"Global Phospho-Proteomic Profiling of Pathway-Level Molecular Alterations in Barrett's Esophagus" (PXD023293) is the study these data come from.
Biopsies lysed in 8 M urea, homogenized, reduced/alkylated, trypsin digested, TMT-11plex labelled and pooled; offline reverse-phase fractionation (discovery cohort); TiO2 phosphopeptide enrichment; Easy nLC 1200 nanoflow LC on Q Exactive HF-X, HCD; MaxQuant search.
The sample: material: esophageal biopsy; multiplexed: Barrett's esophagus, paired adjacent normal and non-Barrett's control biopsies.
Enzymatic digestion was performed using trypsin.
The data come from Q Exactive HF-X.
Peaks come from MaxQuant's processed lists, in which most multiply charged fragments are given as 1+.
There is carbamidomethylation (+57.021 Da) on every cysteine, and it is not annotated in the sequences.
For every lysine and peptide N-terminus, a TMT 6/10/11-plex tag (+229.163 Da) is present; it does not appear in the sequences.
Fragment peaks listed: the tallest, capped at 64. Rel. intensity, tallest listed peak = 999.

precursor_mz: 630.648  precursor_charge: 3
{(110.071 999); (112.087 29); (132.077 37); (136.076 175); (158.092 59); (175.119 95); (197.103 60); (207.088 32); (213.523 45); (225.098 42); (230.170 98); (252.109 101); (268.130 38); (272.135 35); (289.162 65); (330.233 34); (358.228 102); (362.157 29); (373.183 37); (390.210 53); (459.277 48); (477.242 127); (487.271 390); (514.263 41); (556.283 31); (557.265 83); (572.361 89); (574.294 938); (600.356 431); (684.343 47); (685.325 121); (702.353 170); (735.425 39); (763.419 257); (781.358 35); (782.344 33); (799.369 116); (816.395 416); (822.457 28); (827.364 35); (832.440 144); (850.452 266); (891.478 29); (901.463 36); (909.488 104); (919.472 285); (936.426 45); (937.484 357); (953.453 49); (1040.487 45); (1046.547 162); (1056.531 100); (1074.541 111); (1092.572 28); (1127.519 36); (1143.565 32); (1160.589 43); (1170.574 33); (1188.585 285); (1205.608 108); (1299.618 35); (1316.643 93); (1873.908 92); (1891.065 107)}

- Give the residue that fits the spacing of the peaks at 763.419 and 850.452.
  Measured gap 87.033 versus residue mass 87.032: a match to serine (S).

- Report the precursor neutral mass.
  A neutral mass of 1888.922 Da follows from (m/z − 1.00728) × 3.

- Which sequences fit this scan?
  QEIYSSHNQPSTGGR
Certainty: secure, 99%
Runners-up: none close

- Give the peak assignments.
    110.071 imm(H)
  112.087 imm(R-NH3)
  136.076 imm(Y)
  158.092 y1-NH3
  175.119 y1
  197.103 internal SH-CO
  207.088 internal SH-H2O
  225.098 internal SH
  230.170 cleaved tag
  252.109 internal HN
  272.135 y3-NH3
  289.162 y3
  330.233 a1
  358.228 b1
  373.183 y4-NH3
  390.210 y4
  459.277 a2
  477.242 y5
  487.271 b2
  556.283 y6-H2O
  557.265 y6-NH3
  572.361 a3
  574.294 y6
  600.356 b3
  684.343 y7-H2O
  685.325 y7-NH3
  702.353 y7
  735.425 a4
  763.419 b4
  799.369 y8-NH3
  816.395 y8
  822.457 a5
  832.440 b5-H2O
  850.452 b5
  909.488 a6
  919.472 b6-H2O
  936.426 y9-NH3
  937.484 b6
  953.453 y9
  1040.487 y10
  1046.547 a7
  1056.531 b7-H2O
  1074.541 b7
  1127.519 y11
  1160.589 a8
  1170.574 b8-H2O
  1188.585 b8
  1299.618 b9-NH3
  1316.643 b9

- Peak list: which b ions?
  b1, b2, b3, b4, b5, b6, b7, b8 and b9.

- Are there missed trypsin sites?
  No site was missed.